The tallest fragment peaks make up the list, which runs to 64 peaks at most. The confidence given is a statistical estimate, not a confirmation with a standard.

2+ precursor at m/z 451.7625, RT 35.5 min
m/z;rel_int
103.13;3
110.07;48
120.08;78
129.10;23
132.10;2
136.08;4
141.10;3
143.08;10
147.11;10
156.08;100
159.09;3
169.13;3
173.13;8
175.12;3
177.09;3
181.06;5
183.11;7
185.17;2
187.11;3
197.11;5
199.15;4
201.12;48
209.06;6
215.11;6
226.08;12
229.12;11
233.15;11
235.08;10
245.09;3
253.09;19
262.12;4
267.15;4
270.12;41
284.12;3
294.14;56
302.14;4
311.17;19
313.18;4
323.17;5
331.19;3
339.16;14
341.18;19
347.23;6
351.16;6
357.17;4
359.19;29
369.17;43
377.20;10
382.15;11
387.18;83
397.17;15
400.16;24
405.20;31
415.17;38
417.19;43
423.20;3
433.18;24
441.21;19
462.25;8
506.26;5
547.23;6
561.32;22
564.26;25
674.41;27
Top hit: DLIVDSIK - moderate, 70%
Peak assignments: 201.12 is a2; 674.41 is y6; 561.32 is y5; 229.12 is b2; 147.11 is y1; 462.25 is y4; 347.23 is y3

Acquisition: Protease for the digest: trypsin.